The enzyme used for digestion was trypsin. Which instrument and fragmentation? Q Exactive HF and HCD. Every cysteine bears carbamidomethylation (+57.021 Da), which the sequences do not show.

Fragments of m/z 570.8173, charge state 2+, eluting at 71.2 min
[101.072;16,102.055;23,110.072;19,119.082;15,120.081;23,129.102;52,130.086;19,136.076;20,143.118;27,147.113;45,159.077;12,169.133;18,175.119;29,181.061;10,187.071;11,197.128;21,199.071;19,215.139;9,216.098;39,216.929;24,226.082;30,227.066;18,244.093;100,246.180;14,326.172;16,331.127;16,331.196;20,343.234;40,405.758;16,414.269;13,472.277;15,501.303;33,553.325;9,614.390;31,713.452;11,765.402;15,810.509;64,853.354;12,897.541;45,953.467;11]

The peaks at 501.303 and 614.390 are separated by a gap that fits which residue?
Gap of 113.087 observed, consistent with residue mass 113.084 for leucine or isoleucine (L/I).

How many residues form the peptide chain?
A total of 11 residues.

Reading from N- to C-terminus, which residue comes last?
Lysine (K)

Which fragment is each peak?
244.093 = b2, 810.509 = y8, 129.102 = y1-H2O, 897.541 = y9, 147.113 = y1, 343.234 = y3, 216.098 = a2, 501.303 = y5, 614.390 = y6, 226.082 = b2-H2O, 102.055 = imm E, 197.128 = internal PV, 130.086 = y1-NH3, 227.066 = b2-NH3, 169.133 = internal PV-CO, 405.758 = y8(2+), 331.127 = b3, 246.180 = y2, 414.269 = y4, 159.077 = internal SA, 713.452 = y7

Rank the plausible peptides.
NESPVISAPVK, secure, 99%

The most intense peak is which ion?
At m/z 244.093 the ion is b2, which denotes the first 2 residues (NE), charge 1+.